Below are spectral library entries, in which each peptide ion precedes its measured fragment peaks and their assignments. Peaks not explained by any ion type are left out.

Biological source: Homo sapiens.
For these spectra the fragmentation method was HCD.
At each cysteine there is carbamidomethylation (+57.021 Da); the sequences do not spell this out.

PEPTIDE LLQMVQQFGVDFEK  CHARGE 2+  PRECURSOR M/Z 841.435
```
	355.233 1000 b(3)
	1196.595 842 y(10)
	694.339 750 y(6)
	1327.635 690 y(11)
	1080.501 684 y(9)-NH3
	1097.526 657 y(9)
	199.180 646 a(2)
	719.343 474 y(12)-H2O++
	538.251 474 y(4)
	952.443 418 y(8)-NH3
	227.175 398 b(2)
	969.465 387 y(8)
	423.223 281 y(3)
	359.173 269 internal-QMV
	242.149 242 internal-LQ
	486.275 236 b(4)
	373.189 219 internal-LQM
	260.106 200 internal-QM
	1079.513 181 y(9)-H2O
	1438.662 172 y(12)-NH3
	1455.692 169 y(12)
	585.346 160 b(5)
	147.113 135 y(1)
	637.318 132 y(5)
	232.112 132 internal-QM-CO
	120.081 131 imm(F)
	472.261 131 internal-LQMV
	276.155 125 y(2)
	129.102 123 y(1)-H2O
	257.123 103 internal-QQ
	258.144 102 y(2)-H2O
	419.189 98 internal-FGVD
	228.133 92 internal-VQ
	231.115 69 internal-MV
	1310.600 69 y(11)-NH3
```
Chance of being right: 0.99

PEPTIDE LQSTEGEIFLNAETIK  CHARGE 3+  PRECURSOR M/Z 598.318
```
	120.081 1000 imm(F)
	675.369 615 y(6)
	788.454 391 y(7)
	233.165 260 internal-IF-CO
	935.522 218 y(8)
	561.328 194 y(5)
	361.245 169 y(3)
	658.342 124 y(6)-NH3
	242.150 119 b(2)
	490.290 112 y(4)
	147.113 107 y(1)
	745.334 104 b(7)
	261.161 87 internal-IF
	727.324 86 b(7)-H2O
	130.087 78 y(1)-NH3
	129.103 75 y(1)-H2O
	187.072 71 internal-EG
	858.423 60 b(8)
	225.124 54 b(2)-NH3
	416.180 52 internal-NAET
	228.135 52 internal-LN
	260.198 50 y(2)
	472.279 50 y(4)-H2O
	186.089 47 internal-NA
	315.131 44 internal-NAE
	302.136 42 internal-AET
	329.184 42 b(3)
	300.156 39 internal-GEI
	918.499 37 y(8)-NH3
	771.425 36 y(7)-NH3
	243.134 35 internal-EI
```
Chance of being right: 0.99